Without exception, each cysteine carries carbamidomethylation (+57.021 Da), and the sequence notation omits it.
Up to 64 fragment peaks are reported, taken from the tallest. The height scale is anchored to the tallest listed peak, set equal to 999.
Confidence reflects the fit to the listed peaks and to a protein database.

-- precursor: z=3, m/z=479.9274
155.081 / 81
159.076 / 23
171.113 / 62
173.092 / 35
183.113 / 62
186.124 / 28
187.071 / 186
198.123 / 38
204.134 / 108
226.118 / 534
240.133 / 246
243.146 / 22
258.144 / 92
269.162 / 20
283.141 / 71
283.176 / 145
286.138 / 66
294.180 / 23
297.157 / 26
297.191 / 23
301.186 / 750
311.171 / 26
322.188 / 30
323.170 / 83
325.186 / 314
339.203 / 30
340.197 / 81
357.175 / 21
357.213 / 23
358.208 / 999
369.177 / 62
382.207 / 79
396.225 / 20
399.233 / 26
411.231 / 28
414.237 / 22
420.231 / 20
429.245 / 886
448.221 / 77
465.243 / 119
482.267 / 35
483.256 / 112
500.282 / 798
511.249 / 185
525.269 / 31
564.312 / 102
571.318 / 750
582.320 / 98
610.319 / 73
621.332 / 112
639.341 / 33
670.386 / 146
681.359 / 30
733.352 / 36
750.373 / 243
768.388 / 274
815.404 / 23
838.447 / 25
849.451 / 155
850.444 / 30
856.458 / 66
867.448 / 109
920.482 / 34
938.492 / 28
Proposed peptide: EKPQVGEVAAAGPGK
Probability: 99%
PTMs: none
Mass error: -1.4 ppm
Measured neutral mass: 1436.760 Da
Identified fragments:
ion	m/z
internal GP	155.081
internal GE-CO	159.076
internal VA	171.113
y2-H2O	186.124
internal GE	187.071
internal PQ-CO	198.123
y2	204.134
internal PQ	226.118
b2-H2O	240.133
b2	258.144
internal AGPG	283.141
y3-H2O	283.176
internal VGE	286.138
internal AAGP	297.157
y3	301.186
b6-H2O++	311.171
internal PQV	325.186
y4-H2O	340.197
internal GEVA	357.175
y4	358.208
internal PQVG	382.207
y5	429.245
b4-H2O	465.243
b4	483.256
y6	500.282
internal PQVGE	511.249
b5-H2O	564.312
y7	571.318
b5	582.320
internal PQVGEV	610.319
b6-H2O	621.332
b6	639.341
y8	670.386
b7-H2O	750.373
b7	768.388
y10-H2O	838.447
b8-H2O	849.451
y10	856.458
b8	867.448
b9-H2O	920.482
b9	938.492

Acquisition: Recorded for this sample: organism: Trichodesmium; material: colonies of mixed morphology; setting: open ocean surface, subtropical Atlantic; extract: SDS protein extract, tryptic digest. Proteins were cut into peptides with trypsin. Note that the instrument was Q Exactive HF.